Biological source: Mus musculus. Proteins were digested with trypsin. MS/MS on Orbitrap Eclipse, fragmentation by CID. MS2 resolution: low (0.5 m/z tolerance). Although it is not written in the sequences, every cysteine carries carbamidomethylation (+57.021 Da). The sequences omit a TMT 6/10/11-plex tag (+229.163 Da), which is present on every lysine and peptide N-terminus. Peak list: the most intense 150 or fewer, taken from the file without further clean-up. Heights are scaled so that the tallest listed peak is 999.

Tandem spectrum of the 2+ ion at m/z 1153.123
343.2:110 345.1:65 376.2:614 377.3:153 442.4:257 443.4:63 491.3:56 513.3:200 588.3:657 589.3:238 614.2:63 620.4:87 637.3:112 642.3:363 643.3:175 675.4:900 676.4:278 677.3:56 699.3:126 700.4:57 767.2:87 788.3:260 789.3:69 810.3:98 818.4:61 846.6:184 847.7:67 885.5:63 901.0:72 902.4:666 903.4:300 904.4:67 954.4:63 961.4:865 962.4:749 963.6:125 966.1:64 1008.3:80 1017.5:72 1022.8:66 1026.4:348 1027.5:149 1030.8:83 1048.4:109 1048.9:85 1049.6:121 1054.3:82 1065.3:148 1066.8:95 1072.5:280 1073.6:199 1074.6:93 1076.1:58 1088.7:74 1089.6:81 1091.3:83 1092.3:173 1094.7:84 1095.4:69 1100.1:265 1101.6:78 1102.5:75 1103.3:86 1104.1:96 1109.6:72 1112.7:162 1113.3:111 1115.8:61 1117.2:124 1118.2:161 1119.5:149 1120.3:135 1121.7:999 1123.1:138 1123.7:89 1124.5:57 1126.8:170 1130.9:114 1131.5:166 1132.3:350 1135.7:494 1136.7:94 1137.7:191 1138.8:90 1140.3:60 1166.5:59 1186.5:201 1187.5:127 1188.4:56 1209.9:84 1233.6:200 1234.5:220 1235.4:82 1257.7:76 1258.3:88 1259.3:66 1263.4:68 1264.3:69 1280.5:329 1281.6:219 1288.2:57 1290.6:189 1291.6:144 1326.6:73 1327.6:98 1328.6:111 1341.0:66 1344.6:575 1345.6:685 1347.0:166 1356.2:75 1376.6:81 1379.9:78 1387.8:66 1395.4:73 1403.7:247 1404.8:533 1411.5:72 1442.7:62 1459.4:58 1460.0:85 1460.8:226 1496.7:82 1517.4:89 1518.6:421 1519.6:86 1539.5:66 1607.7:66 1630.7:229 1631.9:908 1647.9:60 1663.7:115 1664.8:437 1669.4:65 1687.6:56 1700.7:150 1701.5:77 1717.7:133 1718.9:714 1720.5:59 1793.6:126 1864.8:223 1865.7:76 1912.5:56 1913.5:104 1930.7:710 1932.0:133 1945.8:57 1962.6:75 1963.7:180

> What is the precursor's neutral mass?
The m/z less the proton mass (1.00728), all multiplied by 2, is 2304.231 Da.

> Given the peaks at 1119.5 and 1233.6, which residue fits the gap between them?
The spacing of 114.1 matches asparagine (N), whose residue mass is 114.0.

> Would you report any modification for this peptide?
Negative.

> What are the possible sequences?
LVAEGFDSANGINISPDK
ID confidence: secure, 99%

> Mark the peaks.
376.2 [y1], 491.3 [y2], 588.3 [y3], 675.4 [y4], 788.3 [y5], 902.4 [y6], 1072.5 [y8], 1186.5 [y9], 1257.7 [y10], 1344.6 [y11], 1663.7 [y14], 343.2 [b1], 442.4 [b2], 513.3 [b3], 642.3 [b4], 699.3 [b5], 961.4 [b7], 1048.4 [b8], 1119.5 [b9], 1233.6 [b10], 1290.6 [b11], 1403.7 [b12], 1630.7 [b14], 1717.7 [b15], 885.5 [y6-NH3], 1326.6 [y11-H2O], 1442.7 [y12-NH3], 1101.6 [b9-H2O], 1700.7 [b15-NH3], 818.4 [a6], 377.3 [y1 iso1], 443.4 [b2 iso1], 589.3 [y3 iso1], 643.3 [b4 iso1], 676.4 [y4 iso1], 700.4 [b5 iso1], 789.3 [y5 iso1], 903.4 [y6 iso1], 1073.6 [y8 iso1], 1187.5 [y9 iso1], 1291.6 [b11 iso1]